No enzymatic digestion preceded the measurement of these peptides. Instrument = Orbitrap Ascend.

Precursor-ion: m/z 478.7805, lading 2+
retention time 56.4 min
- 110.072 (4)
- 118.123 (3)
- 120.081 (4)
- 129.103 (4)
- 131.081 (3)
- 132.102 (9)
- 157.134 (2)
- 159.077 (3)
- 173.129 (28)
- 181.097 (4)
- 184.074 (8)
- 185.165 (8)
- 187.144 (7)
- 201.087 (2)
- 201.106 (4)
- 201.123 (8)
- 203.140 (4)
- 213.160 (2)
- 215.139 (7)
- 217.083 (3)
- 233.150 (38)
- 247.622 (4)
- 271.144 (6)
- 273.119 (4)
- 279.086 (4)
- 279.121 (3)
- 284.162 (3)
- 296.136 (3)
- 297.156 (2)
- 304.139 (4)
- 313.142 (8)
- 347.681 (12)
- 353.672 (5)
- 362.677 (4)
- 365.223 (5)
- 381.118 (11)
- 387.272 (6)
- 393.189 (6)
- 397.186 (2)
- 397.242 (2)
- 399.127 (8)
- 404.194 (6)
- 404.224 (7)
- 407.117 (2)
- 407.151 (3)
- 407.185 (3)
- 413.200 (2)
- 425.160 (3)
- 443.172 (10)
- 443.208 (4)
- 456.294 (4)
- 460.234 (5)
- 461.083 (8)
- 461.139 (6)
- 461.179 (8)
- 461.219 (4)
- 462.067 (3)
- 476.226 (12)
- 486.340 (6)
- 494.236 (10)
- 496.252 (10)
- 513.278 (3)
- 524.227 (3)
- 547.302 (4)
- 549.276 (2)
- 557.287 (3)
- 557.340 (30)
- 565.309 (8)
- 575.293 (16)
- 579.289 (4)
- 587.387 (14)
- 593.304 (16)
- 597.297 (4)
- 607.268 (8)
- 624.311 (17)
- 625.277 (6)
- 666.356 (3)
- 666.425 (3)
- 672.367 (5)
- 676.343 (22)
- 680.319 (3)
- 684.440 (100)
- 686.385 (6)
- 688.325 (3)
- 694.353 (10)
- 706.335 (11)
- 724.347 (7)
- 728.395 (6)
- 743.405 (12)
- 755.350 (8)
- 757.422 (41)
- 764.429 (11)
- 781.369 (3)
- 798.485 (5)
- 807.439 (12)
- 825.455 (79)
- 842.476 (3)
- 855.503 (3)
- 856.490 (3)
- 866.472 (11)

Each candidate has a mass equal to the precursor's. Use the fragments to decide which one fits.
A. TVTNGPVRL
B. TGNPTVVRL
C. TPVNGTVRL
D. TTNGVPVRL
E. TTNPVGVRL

Choice B (TGNPTVVRL).

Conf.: almost certain
Peak assignments: a2 at 131.081; y1 at 132.102; b2 at 159.077; b3 at 273.119; y3 at 387.272; internal-PTVV at 397.242; b8-H2O²⁺ at 404.224; internal-TVVR at 456.294; y4 at 486.340; y5 at 587.387; y6-H2O at 666.425; y6 at 684.440; y7 at 798.485; b8 at 825.455; y8 at 855.503